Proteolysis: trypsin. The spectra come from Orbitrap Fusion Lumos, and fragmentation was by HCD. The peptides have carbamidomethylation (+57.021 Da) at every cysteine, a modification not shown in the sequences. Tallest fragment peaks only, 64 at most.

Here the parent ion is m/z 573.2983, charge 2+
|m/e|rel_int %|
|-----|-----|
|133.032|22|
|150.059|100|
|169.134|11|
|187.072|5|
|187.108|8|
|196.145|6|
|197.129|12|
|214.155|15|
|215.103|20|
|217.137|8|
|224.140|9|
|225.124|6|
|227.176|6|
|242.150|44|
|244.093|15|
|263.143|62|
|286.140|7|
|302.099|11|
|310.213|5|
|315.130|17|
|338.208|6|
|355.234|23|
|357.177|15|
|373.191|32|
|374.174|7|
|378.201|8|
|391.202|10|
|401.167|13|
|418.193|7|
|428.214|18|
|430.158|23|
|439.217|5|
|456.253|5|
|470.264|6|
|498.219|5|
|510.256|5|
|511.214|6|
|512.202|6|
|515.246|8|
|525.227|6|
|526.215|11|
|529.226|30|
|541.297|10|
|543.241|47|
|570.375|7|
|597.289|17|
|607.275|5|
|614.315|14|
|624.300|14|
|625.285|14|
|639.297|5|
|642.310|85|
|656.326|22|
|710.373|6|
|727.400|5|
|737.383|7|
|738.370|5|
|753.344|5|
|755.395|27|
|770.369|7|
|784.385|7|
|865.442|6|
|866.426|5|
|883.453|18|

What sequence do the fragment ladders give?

Precursor m/z 573.2983, charge 2+, neutral mass 1144.582 Da.

y series | from C-terminus | start H2O + H+ (19.018):
y1 150.059: +131.041 = M
y2 263.143: +113.084 = L/I
y3 391.202: +128.059 = Q
From the last y ion up to MH+: 754.39 = an unread stretch

b fragments, read from the N-terminus, starting with one proton (1.007):
b2 215.103: +214.096 = a mass that would fit D + V
b3 286.140: +71.037 = A
b4 401.167: +115.027 = D
b5 529.226: +128.059 = Q
b6 642.310: +113.084 = L/I
b7 755.395: +113.085 = L/I
b8 883.453: +128.058 = Q
From the last b ion up to MH+ less water: 244.13 = a mass that would fit F + P, or L/I + M

Combined: {214.096}ADQLLQLM. These steps give only the mass of each gap. L = Leu or Ile.

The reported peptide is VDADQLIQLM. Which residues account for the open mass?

214.096 Da is VD, whose residues add up to 214.095.
Whole peptide: calculated 1144.580 Da, measured 1144.582.

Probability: 99%
Peaks accounted for: {"y1": 150.059, "DA internal": 187.072, "a2": 187.108, "QL-CO internal": 214.155, "b2": 215.103, "LI internal": 227.176, "QL internal": 242.150, "DQ internal": 244.093, "y2": 263.143, "b3": 286.140, "DAD internal": 302.099, "ADQ internal": 315.130, "QLI internal": 355.234, "DQL internal": 357.177, "y3-H2O": 373.191, "y3-NH3": 374.174, "y3": 391.202, "b4": 401.167, "ADQL internal": 428.214, "DADQ internal": 430.158, "DQLI internal": 470.264, "b5-H2O": 511.214, "b5-NH3": 512.202, "b5": 529.226, "a6": 614.315, "b6-H2O": 624.300, "b6-NH3": 625.285, "b6": 642.310, "a7": 727.400, "b7-H2O": 737.383, "b7-NH3": 738.370, "b7": 755.395, "b8-H2O": 865.442, "b8-NH3": 866.426, "b8": 883.453}